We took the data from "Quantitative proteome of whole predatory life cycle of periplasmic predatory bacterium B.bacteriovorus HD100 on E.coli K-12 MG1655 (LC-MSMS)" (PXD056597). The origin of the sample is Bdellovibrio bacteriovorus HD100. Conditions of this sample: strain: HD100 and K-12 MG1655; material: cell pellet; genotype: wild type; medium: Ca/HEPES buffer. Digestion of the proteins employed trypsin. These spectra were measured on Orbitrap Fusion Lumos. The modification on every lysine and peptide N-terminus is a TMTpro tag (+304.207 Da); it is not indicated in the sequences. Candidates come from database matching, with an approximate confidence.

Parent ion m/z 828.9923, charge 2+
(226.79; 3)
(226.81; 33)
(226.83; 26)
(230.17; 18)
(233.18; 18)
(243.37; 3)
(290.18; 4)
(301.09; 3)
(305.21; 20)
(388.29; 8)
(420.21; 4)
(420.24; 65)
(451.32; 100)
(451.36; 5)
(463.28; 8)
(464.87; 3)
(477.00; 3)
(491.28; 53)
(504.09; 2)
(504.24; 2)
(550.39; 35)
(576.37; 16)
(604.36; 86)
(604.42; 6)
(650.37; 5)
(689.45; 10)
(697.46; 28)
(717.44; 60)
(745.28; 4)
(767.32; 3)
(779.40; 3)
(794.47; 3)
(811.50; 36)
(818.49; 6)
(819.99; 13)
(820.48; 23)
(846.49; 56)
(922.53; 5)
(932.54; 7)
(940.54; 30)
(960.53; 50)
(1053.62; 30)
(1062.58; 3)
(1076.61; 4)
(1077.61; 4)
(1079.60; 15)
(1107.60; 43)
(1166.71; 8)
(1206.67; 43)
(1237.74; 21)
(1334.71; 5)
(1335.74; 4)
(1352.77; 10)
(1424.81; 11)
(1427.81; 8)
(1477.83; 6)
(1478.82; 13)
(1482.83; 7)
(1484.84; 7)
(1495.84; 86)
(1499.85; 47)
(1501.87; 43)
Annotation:
| m/z | ion |
|---|---|
| 451.32 | y1 +K |
| 550.39 | y2 +V |
| 697.46 | y3 +F |
| 811.50 | y4 +N |
| 940.54 | y5 +E |
| 1053.62 | y6 +L |
| 1166.71 | y7 +L |
| 1237.74 | y8 +A |
| 420.24 | b1 +D |
| 491.28 | b2 +A |
| 604.36 | b3 +L |
| 717.44 | b4 +L |
| 846.49 | b5 +E |
| 960.53 | b6 +N |
| 1107.60 | b7 +F |
| 1206.67 | b8 +V |
| 794.47 | y4-NH3 |
| 922.53 | y5-H2O |
| 463.28 | a2 |
| 576.37 | a3 |
| 689.45 | a4 |
| 818.49 | a5 |
| 932.54 | a6 |
| 1079.60 | a7 |
| 819.99 | parent-H2O++ |
| 820.48 | parent-NH3++ |
| 504.24 | int(LENF) |
| 305.21 | tag ion |
Ranked matches:
  DALLENFVK | confident, 99%
Mods: only the fixed ones
Formula: C64[13C]14H127N13[15N]4O21
Mass error: -2.6 ppm
Explained intensity: 68%
Bonds covered: 8 of 8
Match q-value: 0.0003
Source protein: Uncharacterized protein (Bd3604, Q6MHE5)
Location: 108-116
Species: Bdellovibrio bacteriovorus
Measured neutral mass: 1655.970 Da
Order taken from the database: none